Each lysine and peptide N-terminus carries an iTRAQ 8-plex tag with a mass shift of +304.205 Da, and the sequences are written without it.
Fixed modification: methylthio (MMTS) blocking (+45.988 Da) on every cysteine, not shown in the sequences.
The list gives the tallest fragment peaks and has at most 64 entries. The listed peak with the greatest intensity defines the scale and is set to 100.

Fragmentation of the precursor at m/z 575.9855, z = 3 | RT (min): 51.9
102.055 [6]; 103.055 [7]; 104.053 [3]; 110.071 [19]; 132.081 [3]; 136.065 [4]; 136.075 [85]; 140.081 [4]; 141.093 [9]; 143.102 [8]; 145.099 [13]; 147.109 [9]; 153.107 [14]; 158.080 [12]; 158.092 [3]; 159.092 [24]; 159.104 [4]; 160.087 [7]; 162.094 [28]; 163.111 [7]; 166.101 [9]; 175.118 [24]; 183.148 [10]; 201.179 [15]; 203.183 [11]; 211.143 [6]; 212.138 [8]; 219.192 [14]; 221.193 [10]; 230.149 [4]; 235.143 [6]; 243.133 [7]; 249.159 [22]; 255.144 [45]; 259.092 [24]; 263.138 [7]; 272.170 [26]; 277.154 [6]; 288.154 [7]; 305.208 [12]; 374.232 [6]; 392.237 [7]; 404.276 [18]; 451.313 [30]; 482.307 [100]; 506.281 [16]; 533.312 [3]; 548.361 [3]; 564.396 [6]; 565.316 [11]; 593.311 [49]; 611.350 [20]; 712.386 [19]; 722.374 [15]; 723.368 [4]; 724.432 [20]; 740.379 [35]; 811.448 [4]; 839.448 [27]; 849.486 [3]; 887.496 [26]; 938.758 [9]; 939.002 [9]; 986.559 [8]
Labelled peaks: [(175.12, "y1 +R"), (272.17, "y2 +P"), (482.31, "y4 +PL"), (611.35, "y5 +E"), (724.43, "y6 +L"), (887.50, "y7 +Y"), (986.56, "y8 +V"), (392.24, "b1 +S"), (506.28, "b2 +N"), (593.31, "b3 +S"), (740.38, "b4 +F"), (839.45, "b5 +V"), (158.09, "y1-NH3"), (255.14, "y2-NH3"), (722.37, "b4-H2O"), (723.37, "b4-NH3"), (565.32, "a3"), (712.39, "a4"), (183.15, "int(PL-CO)"), (211.14, "int(PL)"), (235.14, "int(VY-CO)"), (243.13, "int(LE)"), (249.16, "int(YL-CO)"), (263.14, "int(VY)"), (277.15, "int(YL)"), (102.06, "E immonium"), (136.08, "Y immonium")]
Proposed sequence: SNSFVYLEPLPR
Match confidence: 0.99
Modifications: only the fixed ones
Chemical formula: C73[13C]7H124N19[15N]O22
Explained intensity: 61%
Bond coverage: 10 of 11
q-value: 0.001
Species: Bos taurus
Order not fixed by the main ion series: P9-L10

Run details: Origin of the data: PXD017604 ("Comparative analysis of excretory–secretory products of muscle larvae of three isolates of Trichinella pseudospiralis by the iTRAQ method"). This sample is of Trichinella pseudospiralis origin. Experimental condition: material: excretory-secretory products of muscle larvae; time: muscle larva stage; isolates mixed: USA, Australia, Russia (2 channels each). The protein sample was treated with trypsin for digestion. The instrument was Q Exactive.